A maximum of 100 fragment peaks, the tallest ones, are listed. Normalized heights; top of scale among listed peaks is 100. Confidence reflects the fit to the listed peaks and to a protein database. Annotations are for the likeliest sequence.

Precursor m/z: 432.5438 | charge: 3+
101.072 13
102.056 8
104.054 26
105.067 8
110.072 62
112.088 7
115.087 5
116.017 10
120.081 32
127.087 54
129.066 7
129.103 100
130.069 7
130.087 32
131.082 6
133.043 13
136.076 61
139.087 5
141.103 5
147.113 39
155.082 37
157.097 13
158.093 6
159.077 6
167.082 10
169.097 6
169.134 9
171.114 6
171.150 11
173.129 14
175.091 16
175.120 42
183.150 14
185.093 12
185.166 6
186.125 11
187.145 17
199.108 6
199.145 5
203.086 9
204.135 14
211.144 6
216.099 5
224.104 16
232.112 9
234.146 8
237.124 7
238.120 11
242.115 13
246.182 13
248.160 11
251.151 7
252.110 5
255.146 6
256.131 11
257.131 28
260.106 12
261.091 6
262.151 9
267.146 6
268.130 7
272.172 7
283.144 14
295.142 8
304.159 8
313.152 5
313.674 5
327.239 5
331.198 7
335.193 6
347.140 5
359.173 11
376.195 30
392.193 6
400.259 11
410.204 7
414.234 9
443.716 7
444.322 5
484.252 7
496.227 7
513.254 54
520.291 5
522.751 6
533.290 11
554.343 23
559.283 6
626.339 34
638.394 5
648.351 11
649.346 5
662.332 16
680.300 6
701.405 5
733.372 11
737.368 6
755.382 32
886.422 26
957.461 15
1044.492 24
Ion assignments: 175.12: y1, 262.15: y2, 376.20: y3, 513.25: y4, 257.13: y4++, 626.34: y5, 313.67: y5++, 755.38: y6, 886.42: y7, 443.72: y7++, 957.46: y8, 1044.49: y9, 522.75: y9++, 155.08: b2, 410.20: b5, 158.09: y1-NH3, 496.23: y4-NH3, 737.37: y6-H2O, 392.19: b5-H2O, 127.09: a2, 224.10: int GPS-H2O, 238.12: int PSA-H2O, 242.12: int GPS, 256.13: int PSA, 313.15: int GPSA, 102.06: immonium E, 104.05: immonium M, 110.07: immonium H, 112.09: immonium R-NH3
Top candidate: PGPSAMEIHNSR (prob. 99%)
Modified residues: none; Calculated mass: 1294.6088 Da; Precursor error: +0.6 ppm; Bonds covered: 10 of 11; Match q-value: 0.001; Protein's organism: Neurospora crassa; Observed mass: 1294.610 Da; Order not fixed by the main ion series: P1-G2

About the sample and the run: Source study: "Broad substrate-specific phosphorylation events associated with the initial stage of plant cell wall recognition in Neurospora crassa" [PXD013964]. organism=Neurospora crassa. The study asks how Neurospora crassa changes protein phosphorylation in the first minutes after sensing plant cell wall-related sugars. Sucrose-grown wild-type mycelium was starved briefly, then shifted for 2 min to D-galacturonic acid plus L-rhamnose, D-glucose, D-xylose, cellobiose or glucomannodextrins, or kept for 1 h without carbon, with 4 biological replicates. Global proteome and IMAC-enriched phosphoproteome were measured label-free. Sample conditions: strain: FGSC 2489; genotype: wild type; medium: Vogel's salts, pre-grown on 2% sucrose; treatment: cellobiose; dose: 0.5%; time: 2 minute. Digestion enzyme: trypsin. Mass spectrometer: Q Exactive.